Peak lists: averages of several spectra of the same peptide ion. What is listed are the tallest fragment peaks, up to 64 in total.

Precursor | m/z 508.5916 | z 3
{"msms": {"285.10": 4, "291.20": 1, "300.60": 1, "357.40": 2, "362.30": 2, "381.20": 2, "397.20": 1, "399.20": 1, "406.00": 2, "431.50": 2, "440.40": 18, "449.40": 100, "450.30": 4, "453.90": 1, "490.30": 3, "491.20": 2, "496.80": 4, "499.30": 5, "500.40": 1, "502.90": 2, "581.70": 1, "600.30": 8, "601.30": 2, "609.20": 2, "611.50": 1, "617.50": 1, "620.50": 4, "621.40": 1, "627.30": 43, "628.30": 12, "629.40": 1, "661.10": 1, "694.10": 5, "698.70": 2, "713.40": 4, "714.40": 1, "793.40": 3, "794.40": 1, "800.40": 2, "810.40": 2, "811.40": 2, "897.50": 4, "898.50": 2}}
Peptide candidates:
1) HFNIDPSLTHASGK	almost certain
Mods: none
Fragment annotation: {"285.10": "b2", "362.30": "y4", "440.40": "y9-H2O 2+", "449.40": "y9 2+", "499.30": "y5", "500.40": "y5 iso1", "600.30": "y6", "601.30": "y6 iso1", "620.50": "y12 2+", "627.30": "b5", "628.30": "b5 iso1", "694.10": "y13 2+", "713.40": "y7", "714.40": "y7 iso1", "793.40": "b7-H2O", "794.40": "b7-H2O iso1", "811.40": "b7", "897.50": "y9", "898.50": "y9 iso1"}

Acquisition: The specimen is from Rattus norvegicus. Fragmentation | CID. Fragment tolerance: 0.5 m/z.